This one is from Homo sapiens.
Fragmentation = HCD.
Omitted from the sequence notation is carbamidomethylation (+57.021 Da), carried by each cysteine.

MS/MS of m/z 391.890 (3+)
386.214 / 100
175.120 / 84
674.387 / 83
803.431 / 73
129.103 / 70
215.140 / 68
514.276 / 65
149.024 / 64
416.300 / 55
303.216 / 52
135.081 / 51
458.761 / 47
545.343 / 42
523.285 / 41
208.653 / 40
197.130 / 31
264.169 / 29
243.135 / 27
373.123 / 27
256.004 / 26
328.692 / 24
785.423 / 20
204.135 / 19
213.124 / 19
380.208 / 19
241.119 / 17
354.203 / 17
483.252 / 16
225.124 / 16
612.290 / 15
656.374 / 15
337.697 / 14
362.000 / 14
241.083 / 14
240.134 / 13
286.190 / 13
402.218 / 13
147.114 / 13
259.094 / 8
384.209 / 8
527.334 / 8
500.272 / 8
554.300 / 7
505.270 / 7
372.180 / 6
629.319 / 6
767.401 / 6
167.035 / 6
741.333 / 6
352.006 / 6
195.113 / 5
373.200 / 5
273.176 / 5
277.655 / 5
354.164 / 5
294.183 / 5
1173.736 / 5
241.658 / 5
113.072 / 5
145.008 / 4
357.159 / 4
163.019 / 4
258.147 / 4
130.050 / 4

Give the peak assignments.
175.120  y1
208.653  y3++
215.140  internal EL-CO
225.124  internal EL-H2O
240.134  b2-H2O
241.083  internal EE-H2O
241.119  b2-NH3
243.135  internal EL
258.147  b2
259.094  internal EE
264.169  y4-H2O++
273.176  y4++
286.190  y2-NH3
303.216  y2
328.692  y5-H2O++
337.697  y5++
354.203  b3-NH3
372.180  internal ELE
386.214  precursor-NH3+++
402.218  y6++
416.300  y3
458.761  y7++
483.252  b4-NH3
500.272  b4
514.276  y8-H2O++
523.285  y8++
527.334  y4-H2O
545.343  y4
612.290  b5-NH3
629.319  b5
656.374  y5-H2O
674.387  y5
741.333  b6-NH3
785.423  y6-H2O
803.431  y6

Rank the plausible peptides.
KELEEELKR
Estimated probability: 99%
Other candidates: nothing close